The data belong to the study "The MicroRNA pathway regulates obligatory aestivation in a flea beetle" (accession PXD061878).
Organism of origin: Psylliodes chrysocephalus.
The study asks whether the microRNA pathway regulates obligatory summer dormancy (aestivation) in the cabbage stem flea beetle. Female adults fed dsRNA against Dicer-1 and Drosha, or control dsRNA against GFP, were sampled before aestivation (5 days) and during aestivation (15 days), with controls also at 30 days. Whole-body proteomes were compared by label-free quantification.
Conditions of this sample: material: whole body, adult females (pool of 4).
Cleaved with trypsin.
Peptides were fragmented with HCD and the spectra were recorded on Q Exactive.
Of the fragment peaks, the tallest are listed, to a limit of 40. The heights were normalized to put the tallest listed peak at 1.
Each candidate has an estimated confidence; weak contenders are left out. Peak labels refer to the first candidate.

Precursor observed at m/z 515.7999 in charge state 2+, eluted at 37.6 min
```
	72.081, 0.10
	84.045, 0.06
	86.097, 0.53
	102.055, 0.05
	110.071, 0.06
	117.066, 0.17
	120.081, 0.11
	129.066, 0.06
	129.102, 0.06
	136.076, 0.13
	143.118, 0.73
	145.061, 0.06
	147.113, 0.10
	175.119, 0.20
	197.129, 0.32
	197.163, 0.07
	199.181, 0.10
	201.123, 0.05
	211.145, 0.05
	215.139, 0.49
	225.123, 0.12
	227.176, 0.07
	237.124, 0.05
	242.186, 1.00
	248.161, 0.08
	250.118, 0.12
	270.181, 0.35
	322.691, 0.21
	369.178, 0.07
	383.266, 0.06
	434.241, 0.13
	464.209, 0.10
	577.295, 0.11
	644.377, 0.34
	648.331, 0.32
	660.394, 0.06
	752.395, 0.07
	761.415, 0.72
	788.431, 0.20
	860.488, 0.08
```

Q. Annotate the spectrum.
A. 175.119: y1 +R, 464.209: y4 +SSD, 577.295: y5 +I, 648.331: y6 +A, 761.415: y7 +I, 860.488: y8 +V, 270.181: b2 +(+57.02)-LV, 383.266: b3 +I, 143.118: a1, 242.186: a2, 201.123: int(IS), 72.081: immonium V, 86.097: immonium L/I

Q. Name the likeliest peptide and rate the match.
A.
1. (+57.02)-LVIAISSDR, 85%
2. another sequence or form, 15%

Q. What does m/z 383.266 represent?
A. Ion: b3. m/z: 383.266. Corresponds to the first 3 residues (LVI), charge 1+.

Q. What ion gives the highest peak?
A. Ion a2 is the peak at m/z 242.186: the first 2 residues (LV), charge 1+, minus CO.